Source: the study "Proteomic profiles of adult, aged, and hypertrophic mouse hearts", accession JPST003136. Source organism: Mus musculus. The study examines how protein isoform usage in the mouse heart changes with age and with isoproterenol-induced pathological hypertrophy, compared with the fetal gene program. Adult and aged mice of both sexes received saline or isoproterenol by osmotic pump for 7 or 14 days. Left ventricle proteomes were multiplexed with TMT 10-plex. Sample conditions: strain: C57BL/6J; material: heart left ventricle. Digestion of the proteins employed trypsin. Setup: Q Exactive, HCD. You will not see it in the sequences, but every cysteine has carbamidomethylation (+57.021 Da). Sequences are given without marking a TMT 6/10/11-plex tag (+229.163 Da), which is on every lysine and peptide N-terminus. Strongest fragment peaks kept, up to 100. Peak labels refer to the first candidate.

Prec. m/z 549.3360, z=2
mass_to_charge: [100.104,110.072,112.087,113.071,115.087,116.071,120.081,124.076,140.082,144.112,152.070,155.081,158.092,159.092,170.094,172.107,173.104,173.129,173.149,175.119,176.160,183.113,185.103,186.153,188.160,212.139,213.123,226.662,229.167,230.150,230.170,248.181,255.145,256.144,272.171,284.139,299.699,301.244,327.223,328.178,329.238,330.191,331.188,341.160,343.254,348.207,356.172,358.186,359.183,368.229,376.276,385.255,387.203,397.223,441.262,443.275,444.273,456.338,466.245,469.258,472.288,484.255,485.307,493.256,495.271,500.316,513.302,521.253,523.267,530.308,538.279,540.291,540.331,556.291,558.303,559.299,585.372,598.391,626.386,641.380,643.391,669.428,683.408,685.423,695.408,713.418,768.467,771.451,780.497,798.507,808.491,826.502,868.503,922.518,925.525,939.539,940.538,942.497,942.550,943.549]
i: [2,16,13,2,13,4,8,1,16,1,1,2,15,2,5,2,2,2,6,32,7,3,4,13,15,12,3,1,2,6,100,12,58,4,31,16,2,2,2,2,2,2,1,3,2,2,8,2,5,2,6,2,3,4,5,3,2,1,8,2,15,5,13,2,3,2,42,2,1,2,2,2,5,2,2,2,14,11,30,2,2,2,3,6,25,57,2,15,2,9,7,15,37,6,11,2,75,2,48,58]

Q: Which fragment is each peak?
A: 112.09 is R-NH3 immonium; 158.09 is y1-NH3; 159.09 is W immonium; 175.12 is y1; 230.17 is tag ion; 255.15 is y2-NH3; 272.17 is y2; 327.22 is b1; 368.23 is y3-NH3; 385.26 is y3; 387.20 is int. WIS; 472.29 is y4; 485.31 is a2; 513.30 is b2; 540.33 is parent-H2O++; 585.37 is y5; 598.39 is a3; 626.39 is b3; 685.42 is a4; 695.41 is b4-H2O; 713.42 is b4; 771.45 is y6; 798.51 is a5; 808.49 is b5-H2O; 826.50 is b5

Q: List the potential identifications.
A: PWISLPR
Probability correct: 0.90
Could also be: -

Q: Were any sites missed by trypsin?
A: It has none.

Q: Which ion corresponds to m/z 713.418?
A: m/z 713.418 is identified as b4, representing the first 4 residues (PWIS), charge 1+.

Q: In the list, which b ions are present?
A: b1, b2, b3, b4 and b5.